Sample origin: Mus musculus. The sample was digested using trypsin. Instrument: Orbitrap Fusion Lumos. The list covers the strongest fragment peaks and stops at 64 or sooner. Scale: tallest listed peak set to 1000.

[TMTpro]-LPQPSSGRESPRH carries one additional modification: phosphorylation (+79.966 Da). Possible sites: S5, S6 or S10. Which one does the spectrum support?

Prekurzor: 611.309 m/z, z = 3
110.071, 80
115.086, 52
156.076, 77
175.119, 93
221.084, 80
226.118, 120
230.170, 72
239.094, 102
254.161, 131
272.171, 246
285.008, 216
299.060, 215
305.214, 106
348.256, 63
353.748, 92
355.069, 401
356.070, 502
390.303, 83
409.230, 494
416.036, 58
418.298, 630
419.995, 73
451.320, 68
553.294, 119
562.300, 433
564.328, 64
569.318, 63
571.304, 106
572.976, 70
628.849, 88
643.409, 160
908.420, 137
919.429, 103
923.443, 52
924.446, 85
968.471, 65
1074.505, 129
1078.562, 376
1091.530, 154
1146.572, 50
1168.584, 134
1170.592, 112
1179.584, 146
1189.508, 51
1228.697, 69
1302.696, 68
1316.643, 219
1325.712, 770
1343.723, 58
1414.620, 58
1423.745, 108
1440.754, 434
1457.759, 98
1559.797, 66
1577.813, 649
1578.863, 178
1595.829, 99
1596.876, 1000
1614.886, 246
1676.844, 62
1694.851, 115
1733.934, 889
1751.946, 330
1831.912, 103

[TMTpro]-LPQPSSGRES[Phospho]PRH, with S10 as the site. Agreement with b8^2 at 564.328 and b9^2 at 628.849 is found for S10 but not for S6. With the modification on S10 there is a fit to b8^2 at 564.328 and b9^2 at 628.849; with it on S5 there is not.

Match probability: 99%
Assigned peaks:
110.071 → H immonium
156.076 → y1
305.214 → cleaved tag
390.303 → a1
409.230 → y3
418.298 → b1
564.328 → b8^2
628.849 → b9^2
643.409 → b3
1091.530 → y10-98
1189.508 → y10
1316.643 → y12-98
1325.712 → b10-98
1414.620 → y12
1578.863 → b12-98
1676.844 → b12
1831.912 → parent